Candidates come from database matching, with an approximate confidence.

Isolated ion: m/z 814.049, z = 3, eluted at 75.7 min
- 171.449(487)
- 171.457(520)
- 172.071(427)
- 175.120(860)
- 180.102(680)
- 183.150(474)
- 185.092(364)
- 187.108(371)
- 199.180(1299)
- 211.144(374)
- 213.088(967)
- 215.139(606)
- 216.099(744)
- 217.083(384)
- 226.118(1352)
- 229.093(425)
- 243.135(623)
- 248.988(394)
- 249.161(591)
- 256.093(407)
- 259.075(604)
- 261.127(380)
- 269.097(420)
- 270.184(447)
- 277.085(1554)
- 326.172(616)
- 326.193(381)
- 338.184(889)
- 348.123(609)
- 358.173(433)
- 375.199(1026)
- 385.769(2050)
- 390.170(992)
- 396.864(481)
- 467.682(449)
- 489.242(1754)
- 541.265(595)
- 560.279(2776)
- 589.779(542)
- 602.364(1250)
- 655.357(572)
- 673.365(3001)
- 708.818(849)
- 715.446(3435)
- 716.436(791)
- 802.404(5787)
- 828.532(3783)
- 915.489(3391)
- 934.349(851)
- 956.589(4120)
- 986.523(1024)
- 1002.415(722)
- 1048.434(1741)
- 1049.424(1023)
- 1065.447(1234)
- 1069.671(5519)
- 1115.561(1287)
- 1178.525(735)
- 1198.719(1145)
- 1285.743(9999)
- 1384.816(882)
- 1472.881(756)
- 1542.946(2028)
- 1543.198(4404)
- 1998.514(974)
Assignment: YGDNATDNTIIM(ox)EAIELANNNK, probability 90%
Molecular formula: C101H162N28O40S
Intensity explained: 27%
Bonds covered: 10 of 21
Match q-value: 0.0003
Protein: NYN domain-containing protein (FUT82_03675, A0A0B7GZI4)
Precursor neutral mass: 2439.125 Da
Fragment ions: int. M(ox)EA 348.12, y3-NH3 358.17, y3 375.20, int. IM(ox)E 390.17, y4 489.24, y5 560.28, y6 673.37, y7 802.40, y8 915.49, b9-H2O 934.35, y9 986.52, b10 1065.45, y10 1115.56, b11 1178.53
Probably mixed in: GVSVSELQILNSLIR [z=2] - y1 175.12, y5 602.36, y6 715.45, y7 828.53, y8 956.59, y9 1069.67, y10 1198.72, y11 1285.74, y12 1384.82

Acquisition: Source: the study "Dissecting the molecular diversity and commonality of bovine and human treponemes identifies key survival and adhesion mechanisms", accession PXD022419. Sample conditions: organism: Treponema phagedenis; material: cell pellet. Peptides were generated by digestion with trypsin. The spectra were recorded on Q Exactive.